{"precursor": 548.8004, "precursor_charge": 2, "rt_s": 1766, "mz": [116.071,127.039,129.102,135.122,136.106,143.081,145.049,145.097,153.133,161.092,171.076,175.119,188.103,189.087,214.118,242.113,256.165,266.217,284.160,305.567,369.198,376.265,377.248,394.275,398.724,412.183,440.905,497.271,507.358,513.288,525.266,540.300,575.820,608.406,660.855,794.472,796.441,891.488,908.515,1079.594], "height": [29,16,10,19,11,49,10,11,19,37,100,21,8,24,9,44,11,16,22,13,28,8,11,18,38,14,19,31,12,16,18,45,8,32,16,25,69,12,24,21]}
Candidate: STNGETIQLK(+6.02)
Probability correct: 99%
Monoisotopic mass: 1095.5867 Da
Mass error: -0.4 ppm
Explained intensity: 39%
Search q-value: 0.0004
Protein: Osteomodulin (Omd, O35103)
Measured neutral mass: 1095.586 Da
Order taken from the database: S1-T2, G4-E5
Explained peaks: y1-H2O+ 135.12; y1-NH3+ 136.11; y1+ 153.13; a2+ 161.09; b2-H2O+ 171.08; b2+ 189.09; y2+ 266.22; y3-H2O+ 376.27; y3-NH3+ 377.25; y3+ 394.28; y4+ 507.36; y5+ 608.41; y7+ 794.47; y8-NH3+ 891.49; y8+ 908.52

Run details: In terms of species, the sample is from Mus musculus. The sample: treatment: pulsed SILAC heavy lysine diet. The protease here was trypsin. Spectra were acquired by HCD fragmentation.